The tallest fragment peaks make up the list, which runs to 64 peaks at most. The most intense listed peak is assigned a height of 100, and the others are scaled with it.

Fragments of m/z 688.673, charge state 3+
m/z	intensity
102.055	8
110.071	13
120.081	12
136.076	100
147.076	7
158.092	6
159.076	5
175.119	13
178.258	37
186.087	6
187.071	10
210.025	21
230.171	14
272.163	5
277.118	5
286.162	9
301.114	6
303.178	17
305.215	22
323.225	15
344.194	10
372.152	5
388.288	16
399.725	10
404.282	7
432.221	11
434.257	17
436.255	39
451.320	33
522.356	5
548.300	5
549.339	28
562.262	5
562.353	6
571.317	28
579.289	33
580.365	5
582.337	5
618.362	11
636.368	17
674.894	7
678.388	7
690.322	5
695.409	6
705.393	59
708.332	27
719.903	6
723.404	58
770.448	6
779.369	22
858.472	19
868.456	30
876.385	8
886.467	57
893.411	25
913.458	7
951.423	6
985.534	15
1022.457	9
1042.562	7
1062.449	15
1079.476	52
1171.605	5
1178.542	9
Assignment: [TMTpro]-MISSYVGENAEFERQ (99%)
PTMs: a TMTpro tag on the N-terminus | Chemical formula: C83[13C]7H139N21[15N]2O30S | Monoisotopic mass: 2062.9954 Da | Bond coverage: 14 of 14 | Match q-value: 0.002 | Source protein: Succinyl-CoA:3-ketoacid coenzyme A transferase 1, mitochondrial (Oxct1, Q9D0K2) | Position in protein: 111-125 | Taxon: Mus musculus | Precursor neutral mass: 2062.997 Da | Order not shown by the fragments: none
Ions assigned: immonium E at 102.055; immonium F at 120.081; immonium Y at 136.076; y1 at 147.076; internal-NA-CO at 158.092; internal-GE-CO at 159.076; internal-NA at 186.087; internal-GE at 187.071; internal-EF at 277.118; internal-GEN at 301.114; y2 at 303.178; tag ion at 305.215; internal-GENA at 372.152; y3 at 432.221; b1 at 436.255; b2 at 549.339; y4-NH3 at 562.262; y4 at 579.289; b3-H2O at 618.362; b3 at 636.368; y5-H2O at 690.322; a4 at 695.409; b4-H2O at 705.393; y5 at 708.332; b4 at 723.404; y6 at 779.369; a5 at 858.472; b5-H2O at 868.456; y7-NH3 at 876.385; b5 at 886.467; y7 at 893.411; b6 at 985.534; y8 at 1022.457; b7 at 1042.562; y9-NH3 at 1062.449; y9 at 1079.476; b8 at 1171.605; y10 at 1178.542

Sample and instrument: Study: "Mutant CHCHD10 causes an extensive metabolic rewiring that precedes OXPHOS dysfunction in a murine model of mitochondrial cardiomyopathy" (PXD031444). Material from Mus musculus was analysed. The sample: material: heart. Proteins were subjected to digestion with trypsin. Acquisition: HCD on Orbitrap Fusion Lumos.